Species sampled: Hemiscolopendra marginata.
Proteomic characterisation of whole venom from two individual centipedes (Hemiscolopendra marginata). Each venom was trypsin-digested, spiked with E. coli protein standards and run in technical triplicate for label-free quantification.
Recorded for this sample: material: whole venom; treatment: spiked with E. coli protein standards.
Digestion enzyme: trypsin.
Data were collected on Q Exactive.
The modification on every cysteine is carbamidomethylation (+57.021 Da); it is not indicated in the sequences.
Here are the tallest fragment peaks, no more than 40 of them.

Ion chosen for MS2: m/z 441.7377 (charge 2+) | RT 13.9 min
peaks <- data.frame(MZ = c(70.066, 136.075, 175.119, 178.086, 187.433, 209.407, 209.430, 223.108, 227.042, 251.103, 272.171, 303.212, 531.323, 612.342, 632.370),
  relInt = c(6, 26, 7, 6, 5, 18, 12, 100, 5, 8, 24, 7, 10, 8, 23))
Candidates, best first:
1. SYTIDRK, probability 0.90
Molecular formula: C38H63N11O13
Mass error: +0.2 ppm
Backbone bonds with an ion: 3 of 6
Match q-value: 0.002
Observed mass: 881.461 Da
Assignments: a2 = 223.108, Y immonium = 136.075, y5 = 632.370, y4 = 531.323, b2 = 251.103, y2 = 303.212